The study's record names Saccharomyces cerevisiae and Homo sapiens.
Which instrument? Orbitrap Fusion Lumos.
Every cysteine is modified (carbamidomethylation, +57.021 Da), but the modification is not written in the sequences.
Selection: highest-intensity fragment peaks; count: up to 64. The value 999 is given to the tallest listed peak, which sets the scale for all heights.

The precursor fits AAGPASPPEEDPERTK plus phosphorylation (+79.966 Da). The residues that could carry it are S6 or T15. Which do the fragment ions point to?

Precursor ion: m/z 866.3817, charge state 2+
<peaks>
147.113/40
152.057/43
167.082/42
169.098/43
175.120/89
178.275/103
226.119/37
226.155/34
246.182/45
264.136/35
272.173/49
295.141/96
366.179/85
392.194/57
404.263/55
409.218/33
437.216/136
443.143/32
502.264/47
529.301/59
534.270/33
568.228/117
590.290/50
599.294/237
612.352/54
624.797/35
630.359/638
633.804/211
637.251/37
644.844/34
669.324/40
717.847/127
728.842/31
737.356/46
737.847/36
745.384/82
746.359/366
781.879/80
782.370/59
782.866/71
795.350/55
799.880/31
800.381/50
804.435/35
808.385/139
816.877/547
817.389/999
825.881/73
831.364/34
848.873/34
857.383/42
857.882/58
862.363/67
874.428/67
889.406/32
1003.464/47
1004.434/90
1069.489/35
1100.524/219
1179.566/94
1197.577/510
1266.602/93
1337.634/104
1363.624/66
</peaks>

The ion evidence from y10^2+ at 599.294, y5 at 630.359 and y10 at 1197.577 matches a modified S6 and not a modification on T15. So it is S6: AAGPAS[Phospho]PPEEDPERTK.

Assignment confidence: very high
Fragment ions: 147.113 [y1]; 404.263 [y3]; 630.359 [y5]; 745.384 [y6]; 874.428 [y7]; 1003.464 [y8]; 1100.524 [y9]; 1197.577 [y10]; 599.294 [y10^2+]; 795.350 [y14^2+]; 612.352 [y5-H2O]; 1179.566 [y10-H2O]; 590.290 [y10-H2O^2+]; 1266.602 [y11-H3PO4]; 633.804 [y11-H3PO4^2+]; 1337.634 [y12-H3PO4]; 669.324 [y12-H3PO4^2+]; 717.847 [y13-H3PO4^2+]; 746.359 [y14-H3PO4^2+]; 781.879 [y15-H3PO4^2+]; 437.216 [b6-H3PO4]; 534.270 [b7-H3PO4]; 889.406 [b10-H3PO4]; 1004.434 [b11-H3PO4]; 817.389 [parent-H3PO4^2+]; 857.383 [parent-H2O^2+]; 169.098 [internal-PA]; 226.119 [internal-AGP]; 568.228 [internal-PPEED]; 782.370 [y15-H3PO4^2+ isotope]; 782.866 [y15-H3PO4^2+ 2nd isotope]; 857.882 [parent-H2O^2+ isotope]